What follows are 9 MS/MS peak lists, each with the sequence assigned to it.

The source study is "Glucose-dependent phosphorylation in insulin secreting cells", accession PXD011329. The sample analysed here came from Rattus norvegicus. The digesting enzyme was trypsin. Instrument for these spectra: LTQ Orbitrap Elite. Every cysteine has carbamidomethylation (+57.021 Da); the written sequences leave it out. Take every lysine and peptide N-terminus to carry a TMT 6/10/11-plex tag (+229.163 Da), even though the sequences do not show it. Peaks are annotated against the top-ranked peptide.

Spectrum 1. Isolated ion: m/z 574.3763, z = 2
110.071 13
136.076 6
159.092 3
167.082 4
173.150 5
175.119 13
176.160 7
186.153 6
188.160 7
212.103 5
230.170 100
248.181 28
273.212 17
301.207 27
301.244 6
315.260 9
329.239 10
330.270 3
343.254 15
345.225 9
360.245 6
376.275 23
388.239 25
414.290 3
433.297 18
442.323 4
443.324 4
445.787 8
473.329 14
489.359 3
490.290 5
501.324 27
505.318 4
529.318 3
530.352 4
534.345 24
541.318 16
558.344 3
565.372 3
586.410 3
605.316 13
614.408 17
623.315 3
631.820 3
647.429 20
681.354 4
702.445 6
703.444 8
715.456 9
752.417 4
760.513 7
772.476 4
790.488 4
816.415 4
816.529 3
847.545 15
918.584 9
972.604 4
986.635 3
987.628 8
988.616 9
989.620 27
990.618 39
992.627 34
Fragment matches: y1 = 376.275, y2 = 433.297, y3 = 534.345, y4 = 647.429, y5 = 760.513, y6 = 847.545, b1 = 301.207, b2 = 388.239, b3 = 501.324, b4 = 614.408, b5 = 715.456, b6 = 772.476, a1 = 273.212, a2 = 360.245, a3 = 473.329, a4 = 586.410, prec-H2O++ = 565.372, whole tag = 230.170
Peptide call: ASILTGK
Chance of being right: 98%
Mods: only the fixed ones | Stretches of unproven order: none

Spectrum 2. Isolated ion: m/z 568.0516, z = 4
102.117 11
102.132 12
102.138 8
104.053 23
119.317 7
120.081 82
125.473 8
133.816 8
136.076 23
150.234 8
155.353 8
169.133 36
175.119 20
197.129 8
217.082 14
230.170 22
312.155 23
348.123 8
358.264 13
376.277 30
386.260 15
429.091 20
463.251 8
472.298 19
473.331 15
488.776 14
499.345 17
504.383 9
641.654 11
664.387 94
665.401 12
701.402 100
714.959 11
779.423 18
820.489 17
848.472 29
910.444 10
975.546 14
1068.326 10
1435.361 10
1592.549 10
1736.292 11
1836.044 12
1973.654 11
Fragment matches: y1 = 175.119, y6 = 664.387, y7 = 779.423, y9 = 975.546, b2 = 386.260, b3 = 499.345, b5 = 701.402, b6 = 848.472, a2 = 358.264, internal-VP-CO = 169.133, internal-VP = 197.129, internal-TD = 217.082, internal-DVP = 312.155, internal-MTD = 348.123, imm(M) = 104.053, imm(F) = 120.081, whole tag = 230.170
Peptide call: GVLSDFMTDVPVDPGVVHR
Chance of being right: 90%
Mods: only the fixed ones | Stretches of unproven order: G1-V2, S4-D5, M7-V10, P11-V12, P14-H18

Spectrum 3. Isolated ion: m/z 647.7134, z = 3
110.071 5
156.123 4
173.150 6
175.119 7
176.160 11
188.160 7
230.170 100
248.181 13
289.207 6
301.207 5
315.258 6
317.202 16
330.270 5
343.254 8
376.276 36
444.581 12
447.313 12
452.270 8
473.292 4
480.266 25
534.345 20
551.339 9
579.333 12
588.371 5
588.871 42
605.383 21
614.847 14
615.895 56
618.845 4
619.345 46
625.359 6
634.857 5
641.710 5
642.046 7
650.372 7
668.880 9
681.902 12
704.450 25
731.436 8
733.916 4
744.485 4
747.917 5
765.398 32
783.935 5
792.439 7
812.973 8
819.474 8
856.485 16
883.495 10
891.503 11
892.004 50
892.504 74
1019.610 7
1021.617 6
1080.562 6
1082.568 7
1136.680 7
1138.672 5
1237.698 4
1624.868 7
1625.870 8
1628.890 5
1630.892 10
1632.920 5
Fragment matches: y1 = 376.276, y2 = 447.313, y3 = 534.345, y4 = 605.383, y5 = 704.450, y6 = 819.474, y7++ = 588.871, y9++ = 681.902, y10++ = 731.436, y11++ = 812.973, b1 = 317.202, b2 = 480.266, b3 = 579.333, b4 = 650.372, b5 = 765.398, b7++ = 619.345, b8++ = 668.880, b10++ = 747.917, a1 = 289.207, a2 = 452.270, a3 = 551.339, prec-H2O+++ = 641.710, internal-DK = 473.292, whole tag = 230.170, prec-H2O+++ isotope = 642.046
Peptide call: SYVADKDVASAK
Chance of being right: 99%
Mods: only the fixed ones | Stretches of unproven order: none

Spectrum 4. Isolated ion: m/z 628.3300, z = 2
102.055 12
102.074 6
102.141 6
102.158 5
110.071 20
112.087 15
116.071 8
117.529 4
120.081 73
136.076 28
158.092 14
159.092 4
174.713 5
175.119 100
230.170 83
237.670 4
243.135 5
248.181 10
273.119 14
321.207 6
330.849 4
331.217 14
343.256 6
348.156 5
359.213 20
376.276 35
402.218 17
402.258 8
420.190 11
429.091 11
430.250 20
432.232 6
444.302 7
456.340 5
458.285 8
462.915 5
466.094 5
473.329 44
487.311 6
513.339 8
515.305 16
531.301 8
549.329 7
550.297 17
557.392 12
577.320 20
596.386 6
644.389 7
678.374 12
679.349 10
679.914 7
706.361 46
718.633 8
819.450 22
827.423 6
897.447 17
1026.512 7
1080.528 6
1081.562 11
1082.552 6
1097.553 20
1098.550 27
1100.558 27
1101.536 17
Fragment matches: y1 = 175.119, y4 = 550.297, y7 = 897.447, b1 = 359.213, b2 = 430.250, b3 = 577.320, b4 = 706.361, b5 = 819.450, y1-NH3 = 158.092, y2-NH3 = 273.119, y3-NH3 = 420.190, a1 = 331.217, a2 = 402.258, a3 = 549.329, internal-EL = 243.135, internal-AFE = 348.156, imm(E) = 102.055, imm(R-NH3) = 112.087, imm(F) = 120.081, whole tag = 230.170
Peptide call: EAFELFDR
Chance of being right: 99%
Mods: only the fixed ones | Stretches of unproven order: F6-D7

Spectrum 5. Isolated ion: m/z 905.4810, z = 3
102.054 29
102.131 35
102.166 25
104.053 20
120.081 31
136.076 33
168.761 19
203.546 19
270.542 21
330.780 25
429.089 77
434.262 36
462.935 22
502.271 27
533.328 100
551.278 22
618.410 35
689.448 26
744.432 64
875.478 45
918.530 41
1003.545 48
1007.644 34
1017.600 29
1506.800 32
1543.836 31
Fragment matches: y3 = 618.410, y4 = 689.448, y6 = 918.530, y7 = 1017.600, b2 = 434.262, b3 = 533.328, b5 = 744.432, b6 = 875.478, b7 = 1003.545, imm(M) = 104.053, imm(F) = 120.081, imm(Y) = 136.076
Peptide call: GFVPNMQVEGVFYVNDALEK
Chance of being right: 90%
Mods: only the fixed ones | Stretches of unproven order: G1-F2, P4-N5, V8-Y13, N15-D16, L18-K20

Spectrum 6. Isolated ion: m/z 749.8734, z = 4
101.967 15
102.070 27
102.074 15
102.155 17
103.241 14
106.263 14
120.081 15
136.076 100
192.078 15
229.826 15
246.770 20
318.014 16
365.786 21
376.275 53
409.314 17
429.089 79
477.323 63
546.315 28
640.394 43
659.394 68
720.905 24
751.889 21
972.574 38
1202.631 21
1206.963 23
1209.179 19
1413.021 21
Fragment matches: y1 = 376.275, y2 = 477.323, y3 = 640.394, b3 = 546.315, b4 = 659.394, b7 = 972.574, imm(F) = 120.081, imm(Y) = 136.076
Peptide call: TSQLLAELNFEEDEEDTYYTK
Chance of being right: 90%
Mods: only the fixed ones | Stretches of unproven order: T1-Q3, L5-E7, L8-Y18

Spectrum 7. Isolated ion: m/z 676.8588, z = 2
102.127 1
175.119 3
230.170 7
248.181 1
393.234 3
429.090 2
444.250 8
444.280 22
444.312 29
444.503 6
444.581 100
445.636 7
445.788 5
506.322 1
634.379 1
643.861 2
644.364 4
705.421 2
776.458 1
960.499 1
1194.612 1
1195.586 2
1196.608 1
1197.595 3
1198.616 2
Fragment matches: y1 = 175.119, y9 = 960.499, b1 = 393.234, b2 = 506.322, b3 = 634.379, b4 = 705.421, b5 = 776.458, whole tag = 230.170
Peptide call: YLQAASNNSR
Chance of being right: 90%
Mods: only the fixed ones | Stretches of unproven order: S6-S9

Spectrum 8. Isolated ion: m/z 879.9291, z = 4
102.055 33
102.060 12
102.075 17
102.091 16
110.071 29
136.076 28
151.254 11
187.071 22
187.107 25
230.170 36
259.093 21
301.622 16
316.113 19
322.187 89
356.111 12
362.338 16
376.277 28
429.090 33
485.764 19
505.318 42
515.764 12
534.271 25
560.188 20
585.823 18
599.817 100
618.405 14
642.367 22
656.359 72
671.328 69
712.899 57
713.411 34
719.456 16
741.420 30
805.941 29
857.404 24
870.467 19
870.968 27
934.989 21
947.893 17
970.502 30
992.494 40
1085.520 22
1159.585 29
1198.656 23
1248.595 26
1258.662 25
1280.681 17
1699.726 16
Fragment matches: y2 = 322.187, y4 = 534.271, y5 = 671.328, y7 = 857.404, y9 = 1085.520, y10 = 1248.595, b7 = 970.502, b7++ = 485.764, b9 = 1198.656, b9++ = 599.817, b10++ = 656.359, b11++ = 712.899, b12++ = 741.420, b13++ = 805.941, b14++ = 870.467, b15++ = 934.989, b16++ = 992.494, internal-GE = 187.071, internal-VS = 187.107, internal-EE = 259.093, internal-GEE = 316.113, imm(E) = 102.055, imm(H) = 110.071, imm(Y) = 136.076, whole tag = 230.170, b14++ isotope = 870.968
Peptide call: LRPSGDDVELIGEEEDVSVYDIADHPDFR
Chance of being right: 99%
Mods: only the fixed ones | Stretches of unproven order: L1-D7, V8-E9, V17-V19, D21-I22, A23-D24, P26-D27, F28-R29

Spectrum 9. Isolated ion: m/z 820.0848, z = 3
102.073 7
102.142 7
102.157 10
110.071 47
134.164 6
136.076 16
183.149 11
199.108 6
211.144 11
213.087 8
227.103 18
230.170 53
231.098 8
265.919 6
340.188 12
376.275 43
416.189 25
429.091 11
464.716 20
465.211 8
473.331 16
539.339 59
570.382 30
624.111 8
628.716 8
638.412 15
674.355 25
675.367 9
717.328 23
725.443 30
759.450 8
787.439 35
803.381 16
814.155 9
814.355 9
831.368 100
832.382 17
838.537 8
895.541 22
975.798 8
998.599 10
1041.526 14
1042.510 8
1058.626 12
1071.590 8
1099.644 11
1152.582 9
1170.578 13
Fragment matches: y1 = 376.275, y2 = 539.339, y3 = 638.412, y4 = 725.443, y5 = 838.537, y6 = 895.541, y7 = 1058.626, b4 = 717.328, b5 = 831.368, b7 = 1041.526, b5-NH3 = 814.355, a5 = 803.381, internal-PL-CO = 183.149, internal-PL = 211.144, internal-ET-H2O = 213.087, internal-ET = 231.098, internal-PLE = 340.188, imm(Y) = 136.076, whole tag = 230.170
Peptide call: DEENNPLETEYGLSVYK
Chance of being right: 99%
Mods: only the fixed ones | Stretches of unproven order: D1-N4, P6-L7, E8-E10